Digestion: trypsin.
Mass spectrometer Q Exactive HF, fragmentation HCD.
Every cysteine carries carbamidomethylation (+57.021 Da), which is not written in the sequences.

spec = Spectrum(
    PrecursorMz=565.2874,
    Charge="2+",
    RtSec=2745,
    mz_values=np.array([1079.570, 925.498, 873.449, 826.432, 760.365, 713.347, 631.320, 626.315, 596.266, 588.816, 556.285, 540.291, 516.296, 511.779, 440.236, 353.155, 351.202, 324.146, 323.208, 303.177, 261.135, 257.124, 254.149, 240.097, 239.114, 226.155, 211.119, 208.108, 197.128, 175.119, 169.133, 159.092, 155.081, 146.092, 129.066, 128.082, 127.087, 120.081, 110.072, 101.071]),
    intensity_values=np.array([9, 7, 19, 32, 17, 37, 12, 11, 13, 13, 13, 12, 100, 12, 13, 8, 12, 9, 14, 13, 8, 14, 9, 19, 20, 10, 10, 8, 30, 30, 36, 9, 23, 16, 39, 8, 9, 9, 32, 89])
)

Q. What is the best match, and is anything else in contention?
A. QQIEDPIMR 99%

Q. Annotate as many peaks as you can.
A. 516.296 -> y4, 101.071 -> a1, 175.119 -> y1, 239.114 -> b2-H2O, 873.449 -> y7, 240.097 -> b2-NH3, 760.365 -> y6, 257.124 -> b2, 556.285 -> precursor-H2O²⁺, 596.266 -> b5-H2O, 631.320 -> y5

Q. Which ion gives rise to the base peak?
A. The peak at m/z 516.296 is y4: the last 4 residues (PIMR), charge 1+.